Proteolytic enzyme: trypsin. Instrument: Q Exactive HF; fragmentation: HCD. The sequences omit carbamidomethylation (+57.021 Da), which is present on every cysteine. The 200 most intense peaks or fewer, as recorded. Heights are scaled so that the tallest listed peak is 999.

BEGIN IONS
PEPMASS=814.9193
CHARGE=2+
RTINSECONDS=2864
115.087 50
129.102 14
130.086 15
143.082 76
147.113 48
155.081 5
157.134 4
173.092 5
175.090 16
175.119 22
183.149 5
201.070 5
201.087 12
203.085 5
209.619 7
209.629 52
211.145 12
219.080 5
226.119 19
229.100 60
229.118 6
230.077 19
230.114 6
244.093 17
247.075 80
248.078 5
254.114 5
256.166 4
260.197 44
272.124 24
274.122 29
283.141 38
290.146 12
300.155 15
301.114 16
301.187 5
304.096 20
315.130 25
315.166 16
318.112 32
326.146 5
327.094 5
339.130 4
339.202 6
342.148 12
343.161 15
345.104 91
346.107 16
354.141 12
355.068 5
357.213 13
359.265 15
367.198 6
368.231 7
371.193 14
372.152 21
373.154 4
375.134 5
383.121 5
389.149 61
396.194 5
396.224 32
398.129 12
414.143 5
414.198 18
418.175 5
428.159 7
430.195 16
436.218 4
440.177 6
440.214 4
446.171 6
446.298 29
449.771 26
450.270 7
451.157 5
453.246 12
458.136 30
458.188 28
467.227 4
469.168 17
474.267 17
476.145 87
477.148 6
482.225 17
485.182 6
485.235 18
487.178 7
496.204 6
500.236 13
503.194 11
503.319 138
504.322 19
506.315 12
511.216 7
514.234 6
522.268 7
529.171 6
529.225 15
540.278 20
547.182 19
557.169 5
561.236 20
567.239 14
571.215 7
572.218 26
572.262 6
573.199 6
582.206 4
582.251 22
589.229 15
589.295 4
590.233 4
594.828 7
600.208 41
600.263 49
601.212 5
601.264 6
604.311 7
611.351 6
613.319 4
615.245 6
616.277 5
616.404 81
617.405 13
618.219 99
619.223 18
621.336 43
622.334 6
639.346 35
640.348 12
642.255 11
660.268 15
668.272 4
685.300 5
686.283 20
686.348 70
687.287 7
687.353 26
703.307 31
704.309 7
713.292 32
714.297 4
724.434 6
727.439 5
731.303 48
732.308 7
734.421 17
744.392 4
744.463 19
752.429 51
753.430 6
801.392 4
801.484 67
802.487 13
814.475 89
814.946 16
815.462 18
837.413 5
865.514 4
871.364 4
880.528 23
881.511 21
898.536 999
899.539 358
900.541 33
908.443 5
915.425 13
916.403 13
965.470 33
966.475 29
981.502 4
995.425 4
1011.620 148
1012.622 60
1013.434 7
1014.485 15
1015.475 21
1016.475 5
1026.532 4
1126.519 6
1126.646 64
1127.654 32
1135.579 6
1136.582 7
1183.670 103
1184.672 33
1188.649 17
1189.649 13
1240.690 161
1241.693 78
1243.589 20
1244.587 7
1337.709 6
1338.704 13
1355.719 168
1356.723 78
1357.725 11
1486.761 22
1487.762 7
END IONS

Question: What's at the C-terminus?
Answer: Lysine, written K.

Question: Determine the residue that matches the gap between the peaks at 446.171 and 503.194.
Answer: That is a gap of 57.023, so it matches glycine (G) (residue mass 57.021).

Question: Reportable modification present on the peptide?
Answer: No, none.

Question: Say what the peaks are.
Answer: 147.113: y1; 260.197: y2; 359.265: y3; 446.298: y4; 503.319: y5; 616.404: y6; 744.463: y7; 801.484: y8; 898.536: y9; 449.771: y9^2; 1011.620: y10; 506.315: y10^2; 1126.646: y11; 1183.670: y12; 1240.690: y13; 1355.719: y14; 1486.761: y15; 143.082: b2; 274.122: b3; 389.149: b4; 446.171: b5; 503.194: b6; 618.219: b7; 731.303: b8; 1013.434: b11; 1126.519: b12; 129.102: y1-H2O; 130.086: y1-NH3; 727.439: y7-NH3; 880.528: y9-H2O; 881.511: y9-NH3; 1337.709: y14-H2O; 428.159: b5-H2O; 485.182: b6-H2O; 600.208: b7-H2O; 713.292: b8-H2O; 995.425: b11-H2O; 115.087: a2; 418.175: a5; 703.307: a8; 155.081: int PG; 175.090: int AM-CO; 183.149: int LP-CO; 203.085: int AM; 211.145: int LP; 219.080: int MD-CO; 229.118: int DL; 230.077: int DGG; 247.075: int MD; 283.141: int PGQ; 304.096: int MDG; 318.112: int AMD; 343.161: int GGDL; 345.104: int DGGD; 357.213: int IGSV; 375.134: int AMDG; 396.224: int LPGQ; 453.246: int PGQIG; 540.278: int PGQIGS; 248.078: int MD iso1; 346.107: int DGGD iso1; 450.270: y9^2 iso1; 504.322: y5 iso1; 601.212: b7-H2O iso1; 617.405: y6 iso1; 619.223: b7 iso1; 704.309: a8 iso1; 714.297: b8-H2O iso1; 732.308: b8 iso1; 802.487: y8 iso1; 899.539: y9 iso1; 900.541: y9 iso2; 1012.622: y10 iso1; 1127.654: y11 iso1; 1184.672: y12 iso1; 1241.693: y13 iso1; 1356.723: y14 iso1; 1357.725: y14 iso2; 1487.762: y15 iso1

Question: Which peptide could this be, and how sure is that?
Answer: AAMDGGDLPGQIGSVIK (confidence 0.99)